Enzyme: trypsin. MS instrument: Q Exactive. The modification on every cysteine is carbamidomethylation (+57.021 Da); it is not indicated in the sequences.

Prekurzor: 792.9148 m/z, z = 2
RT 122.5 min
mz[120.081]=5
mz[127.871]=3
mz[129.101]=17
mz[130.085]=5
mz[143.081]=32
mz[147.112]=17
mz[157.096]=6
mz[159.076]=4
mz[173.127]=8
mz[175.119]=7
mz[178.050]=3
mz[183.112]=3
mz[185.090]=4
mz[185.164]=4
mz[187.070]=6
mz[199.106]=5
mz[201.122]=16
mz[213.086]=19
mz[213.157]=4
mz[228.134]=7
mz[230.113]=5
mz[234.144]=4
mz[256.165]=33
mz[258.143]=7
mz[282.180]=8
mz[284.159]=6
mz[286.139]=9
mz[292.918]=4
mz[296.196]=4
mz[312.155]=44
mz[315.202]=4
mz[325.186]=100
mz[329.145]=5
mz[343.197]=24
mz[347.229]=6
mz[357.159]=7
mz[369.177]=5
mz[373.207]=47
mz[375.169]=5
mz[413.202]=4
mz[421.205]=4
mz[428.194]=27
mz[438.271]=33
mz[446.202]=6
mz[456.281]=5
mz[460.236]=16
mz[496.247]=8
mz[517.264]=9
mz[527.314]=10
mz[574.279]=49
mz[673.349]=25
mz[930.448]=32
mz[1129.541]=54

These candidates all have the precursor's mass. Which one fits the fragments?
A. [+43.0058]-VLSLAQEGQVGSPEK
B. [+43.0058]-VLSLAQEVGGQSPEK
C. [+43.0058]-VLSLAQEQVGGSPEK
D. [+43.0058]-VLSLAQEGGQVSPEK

C fits best. Matching b and y ions: 11 for A, 10 for B, 13 for C and 10 for D.

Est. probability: 90%
Identified fragments:
325.186	b3-H2O
1129.541	y11
574.279	y6
373.207	y3
256.165	b2
438.271	b4-H2O
930.448	y9
143.081	b1
673.349	y7
343.197	b3
129.101	y1-H2O
147.112	y1
460.236	y4
201.122	internal LS
527.314	b5
517.264	y5
173.127	internal LS-CO
258.143	y2-H2O
228.134	internal QV
157.096	internal VG
329.145	internal AQE
130.085	y1-NH3
456.281	b4
185.090	internal SP
315.202	a3
183.112	internal LS-H2O